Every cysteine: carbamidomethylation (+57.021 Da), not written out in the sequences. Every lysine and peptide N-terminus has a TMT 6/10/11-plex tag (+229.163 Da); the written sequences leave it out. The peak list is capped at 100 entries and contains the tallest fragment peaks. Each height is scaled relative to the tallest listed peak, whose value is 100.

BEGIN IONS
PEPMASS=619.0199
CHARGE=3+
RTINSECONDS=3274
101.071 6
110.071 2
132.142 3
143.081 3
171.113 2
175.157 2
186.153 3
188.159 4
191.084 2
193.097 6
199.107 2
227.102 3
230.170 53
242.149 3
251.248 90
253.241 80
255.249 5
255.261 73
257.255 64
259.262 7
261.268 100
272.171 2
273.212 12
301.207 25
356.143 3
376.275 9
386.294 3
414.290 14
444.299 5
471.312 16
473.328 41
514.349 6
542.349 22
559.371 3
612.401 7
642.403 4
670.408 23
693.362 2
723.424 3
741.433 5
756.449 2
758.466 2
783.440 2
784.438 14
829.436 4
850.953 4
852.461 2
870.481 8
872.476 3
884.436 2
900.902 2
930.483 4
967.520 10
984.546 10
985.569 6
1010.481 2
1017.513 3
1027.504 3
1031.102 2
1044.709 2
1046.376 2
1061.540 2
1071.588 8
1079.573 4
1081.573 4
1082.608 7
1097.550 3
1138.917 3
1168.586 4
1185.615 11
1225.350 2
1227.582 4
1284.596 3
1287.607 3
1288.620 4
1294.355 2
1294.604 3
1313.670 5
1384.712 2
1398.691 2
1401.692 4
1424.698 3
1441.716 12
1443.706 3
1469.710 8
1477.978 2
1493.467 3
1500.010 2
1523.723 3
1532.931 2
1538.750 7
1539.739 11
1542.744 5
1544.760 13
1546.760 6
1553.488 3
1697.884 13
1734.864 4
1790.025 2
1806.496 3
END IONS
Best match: AIGAQNSPEERPK
Estimated probability: 0.99
Alternatives: n/a
Molecular formula: C74[13C]8H137N21[15N]2O25
Calculated monoisotopic mass: 1854.0365 Da
Matched intensity: 28%
Backbone bonds with an ion: 9 of 12
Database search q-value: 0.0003
From protein: non-specific serine/threonine protein kinase (MGAL_10B074635, A0A8B6GG98)
Precursor neutral mass: 1854.038 Da
Residues the ladder does not order: S7-E9, E10-R11
Marked peaks: intact tag 230.17 | y2 473.33 | b1 301.21 | b5 670.41 | b4 542.35 | b3 471.31 | b2 414.29 | b6 784.44 | a1 273.21 | y1 376.28 | y5-17 870.48 | y7 1071.59 | y3-17 612.40 | Q immonium 101.07 | y4-17 741.43 | b9-18 1079.57 | a2 386.29 | IGA internal 242.15 | PEE internal 356.14 | y10 1384.71 | y4 758.47

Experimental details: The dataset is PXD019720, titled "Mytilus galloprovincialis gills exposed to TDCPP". The sample was taken from Mytilus galloprovincialis. Experimental condition: run type: fraction series; material: gills; mixed conditions: control, solvent control (acetone) and TDCPP 10 µg/L at 7 and 28 days; extract: high pH reversed-phase peptide fraction; fraction: fraction 4. The peptides come from proteins digested with trypsin. For these measurements the instrument was LTQ Orbitrap Elite.